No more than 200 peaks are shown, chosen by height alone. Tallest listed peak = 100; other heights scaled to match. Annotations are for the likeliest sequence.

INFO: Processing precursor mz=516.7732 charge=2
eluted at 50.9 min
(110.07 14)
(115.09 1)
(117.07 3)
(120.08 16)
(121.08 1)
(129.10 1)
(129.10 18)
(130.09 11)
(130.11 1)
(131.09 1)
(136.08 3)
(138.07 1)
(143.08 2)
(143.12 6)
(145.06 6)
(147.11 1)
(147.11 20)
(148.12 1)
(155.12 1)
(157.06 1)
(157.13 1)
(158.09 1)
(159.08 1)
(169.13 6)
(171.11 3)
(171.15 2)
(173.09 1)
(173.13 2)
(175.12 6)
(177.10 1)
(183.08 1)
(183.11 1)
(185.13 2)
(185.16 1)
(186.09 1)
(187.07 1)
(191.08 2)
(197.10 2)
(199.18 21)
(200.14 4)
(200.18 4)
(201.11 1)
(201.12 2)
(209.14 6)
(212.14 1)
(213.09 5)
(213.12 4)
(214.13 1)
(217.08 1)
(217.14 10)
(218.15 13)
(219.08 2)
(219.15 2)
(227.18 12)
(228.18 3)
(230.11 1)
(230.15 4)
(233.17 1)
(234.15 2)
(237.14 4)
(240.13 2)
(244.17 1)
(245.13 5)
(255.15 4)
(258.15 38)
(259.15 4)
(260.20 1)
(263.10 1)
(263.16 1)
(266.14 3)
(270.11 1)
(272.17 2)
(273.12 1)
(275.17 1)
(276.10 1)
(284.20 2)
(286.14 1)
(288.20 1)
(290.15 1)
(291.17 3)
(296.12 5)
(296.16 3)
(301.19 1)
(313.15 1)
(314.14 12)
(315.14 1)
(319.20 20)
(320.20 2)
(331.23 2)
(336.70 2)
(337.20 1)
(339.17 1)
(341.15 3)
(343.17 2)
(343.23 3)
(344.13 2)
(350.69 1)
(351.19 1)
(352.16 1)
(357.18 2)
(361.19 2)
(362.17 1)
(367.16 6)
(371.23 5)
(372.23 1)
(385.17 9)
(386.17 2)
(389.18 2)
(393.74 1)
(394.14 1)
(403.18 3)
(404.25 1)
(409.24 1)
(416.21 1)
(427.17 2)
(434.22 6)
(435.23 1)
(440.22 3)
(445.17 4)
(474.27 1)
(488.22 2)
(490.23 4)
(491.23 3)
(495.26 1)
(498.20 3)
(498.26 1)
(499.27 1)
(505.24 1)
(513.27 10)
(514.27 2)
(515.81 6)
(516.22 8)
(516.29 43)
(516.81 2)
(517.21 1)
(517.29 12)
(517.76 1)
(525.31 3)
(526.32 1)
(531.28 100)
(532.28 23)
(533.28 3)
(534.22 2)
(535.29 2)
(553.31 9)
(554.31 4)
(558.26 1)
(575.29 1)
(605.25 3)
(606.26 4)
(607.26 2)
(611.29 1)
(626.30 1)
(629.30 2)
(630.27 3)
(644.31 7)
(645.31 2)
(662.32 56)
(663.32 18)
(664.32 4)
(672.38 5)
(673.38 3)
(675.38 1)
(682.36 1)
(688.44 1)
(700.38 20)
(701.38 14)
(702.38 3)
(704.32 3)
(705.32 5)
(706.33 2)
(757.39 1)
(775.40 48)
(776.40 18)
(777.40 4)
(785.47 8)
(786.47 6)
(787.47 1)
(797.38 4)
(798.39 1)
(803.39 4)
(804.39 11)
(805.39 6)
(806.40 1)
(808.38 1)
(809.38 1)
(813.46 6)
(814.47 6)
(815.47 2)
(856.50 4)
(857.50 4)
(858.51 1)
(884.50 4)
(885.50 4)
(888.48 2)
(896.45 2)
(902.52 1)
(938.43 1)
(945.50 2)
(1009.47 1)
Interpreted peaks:
y1+ +K	147.11
y2+ +A	218.15
y3+ +T	319.20
y4+ +D	434.22
y5+ +P	531.28
y5++	266.14
y6+ +M	662.32
y7+ +I	775.40
y8+ +I	888.48
y9+ +G	945.50
b2+ +SG	145.06
b3+ +I	258.15
b4+ +I	371.23
y1-H2O+	129.10
y1-NH3+	130.09
y2-H2O+	200.14
y2-NH3+	201.12
y3-H2O+	301.19
y4-H2O+	416.21
y5-H2O+	513.27
y6-H2O+	644.31
y7-H2O+	757.39
b3-H2O+	240.13
b8-H2O+	797.38
a2+	117.07
a3+	230.15
a4+	343.23
int(GI-CO)	143.12
int(GI)	171.11
int(TA)	173.09
int(II-CO)	199.18
int(PD)	213.09
int(DT)	217.08
int(IM-CO)	217.14
int(II)	227.18
int(IM)	245.13
int(GII)	284.20
int(PDT-H2O)	296.12
int(PDT)	314.14
int(MPD)	344.13
int(PDTA)	385.17
int(MPDT)	445.17
y1-H2O+ isotope	130.11
y1-NH3+ isotope	131.09
y1+ isotope	148.12
int(II-CO) isotope	200.18
y2+ isotope	219.15
int(II) isotope	228.18
b3+ isotope	259.15
int(PDT) isotope	315.14
y3+ isotope	320.20
b4+ isotope	372.23
int(PDTA) isotope	386.17
y4+ isotope	435.23
y5-H2O+ isotope	514.27
y5+ isotope	532.28
y5+ 2nd isotope	533.28
y6-H2O+ isotope	645.31
y6+ isotope	663.32
y6+ 2nd isotope	664.32
y7+ isotope	776.40
y7+ 2nd isotope	777.40
b8-H2O+ isotope	798.39
Likeliest peptide: SGIIMPDTAK
P(correct): 0.99
Next best: none close
Modified residues: none
Monoisotopic mass: 1031.5321 Da
Precursor error: -0.3 ppm
Intensity explained: 58%
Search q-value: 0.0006
Protein's organism: Dehalobacter restrictus
Order not shown by the fragments: none

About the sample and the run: The peptides come from proteins digested with trypsin. Acquired on Orbitrap Exploris 480 with HCD.